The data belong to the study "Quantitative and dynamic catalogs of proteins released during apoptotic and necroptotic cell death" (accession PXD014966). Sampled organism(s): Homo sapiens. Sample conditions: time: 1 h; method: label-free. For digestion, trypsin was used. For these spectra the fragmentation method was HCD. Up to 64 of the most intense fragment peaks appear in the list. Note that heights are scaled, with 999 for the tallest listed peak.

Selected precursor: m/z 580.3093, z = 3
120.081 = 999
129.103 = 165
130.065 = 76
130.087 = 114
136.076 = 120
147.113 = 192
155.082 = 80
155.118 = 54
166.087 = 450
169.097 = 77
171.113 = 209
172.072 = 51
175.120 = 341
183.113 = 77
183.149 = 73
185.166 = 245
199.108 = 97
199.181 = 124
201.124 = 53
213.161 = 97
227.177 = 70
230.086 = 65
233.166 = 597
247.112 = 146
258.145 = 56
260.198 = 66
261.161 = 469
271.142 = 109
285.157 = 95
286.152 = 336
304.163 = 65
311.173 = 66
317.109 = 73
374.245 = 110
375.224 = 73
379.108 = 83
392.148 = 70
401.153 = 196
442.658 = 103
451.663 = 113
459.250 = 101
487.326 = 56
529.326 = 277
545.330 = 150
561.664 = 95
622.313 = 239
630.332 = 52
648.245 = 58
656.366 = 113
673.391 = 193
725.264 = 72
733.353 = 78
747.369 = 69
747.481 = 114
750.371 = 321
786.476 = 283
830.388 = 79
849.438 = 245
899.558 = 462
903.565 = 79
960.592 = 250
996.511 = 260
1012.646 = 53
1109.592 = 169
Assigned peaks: y1 = 175.120; y3 = 459.250; y4 = 622.313; y5 = 750.371; y6 = 849.438; y7 = 996.511; y8 = 1109.592; b2 = 247.112; b6 = 630.332; b2-CH4SO = 183.113; int VNG = 271.142; int NGI = 285.157; Imm-F = 120.081; Imm-Y = 136.076
Likeliest peptide: VM[Oxidation]VNGILFVQYFHR
Confidence in the match: firm, 99%
Mass error: +2.1 ppm
Matched intensity: 31%
Bonds covered: 8 of 13
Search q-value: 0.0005
Order not shown by the fragments: V1-M2, V3-I6, F12-H13
Probable second peptide in the scan: FLLLQGLVEK [z=2] - y1 = 147.113; b2 = 261.161; b3 = 374.245; y3 = 375.224; y5 = 545.330; y6 = 673.391; y7 = 786.476; y8 = 899.558; y9 = 1012.646